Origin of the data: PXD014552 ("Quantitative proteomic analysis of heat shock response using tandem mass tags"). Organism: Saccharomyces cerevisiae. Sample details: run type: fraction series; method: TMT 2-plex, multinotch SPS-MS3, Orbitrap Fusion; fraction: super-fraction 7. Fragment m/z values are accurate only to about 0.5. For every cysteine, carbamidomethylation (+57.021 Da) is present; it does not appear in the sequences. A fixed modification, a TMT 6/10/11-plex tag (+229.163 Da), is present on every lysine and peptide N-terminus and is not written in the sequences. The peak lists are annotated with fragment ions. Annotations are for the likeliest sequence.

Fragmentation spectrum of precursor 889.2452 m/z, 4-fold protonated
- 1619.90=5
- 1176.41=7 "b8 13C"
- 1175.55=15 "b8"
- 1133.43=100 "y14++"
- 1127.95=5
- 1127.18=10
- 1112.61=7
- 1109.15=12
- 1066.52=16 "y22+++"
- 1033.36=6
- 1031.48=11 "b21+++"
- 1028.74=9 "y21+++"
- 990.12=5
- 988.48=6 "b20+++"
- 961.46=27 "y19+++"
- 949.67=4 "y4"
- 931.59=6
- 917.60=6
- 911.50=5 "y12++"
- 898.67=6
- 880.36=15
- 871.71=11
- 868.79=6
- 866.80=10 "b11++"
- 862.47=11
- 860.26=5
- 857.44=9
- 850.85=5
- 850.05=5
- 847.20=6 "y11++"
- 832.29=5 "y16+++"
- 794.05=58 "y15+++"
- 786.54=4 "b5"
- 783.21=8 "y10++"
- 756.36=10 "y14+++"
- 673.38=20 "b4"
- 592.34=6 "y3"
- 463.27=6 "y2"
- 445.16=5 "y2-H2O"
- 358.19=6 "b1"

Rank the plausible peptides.
1) QISDLNCDISKEQSSQSLIKESK, probability 0.99

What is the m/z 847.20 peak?
The ion at m/z 847.20 is y11++, corresponding to the last 11 residues (QSSQSLIKESK), charge 2+.

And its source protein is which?
Myosin-1 (MYO1, P08964), residues 988 to 1010.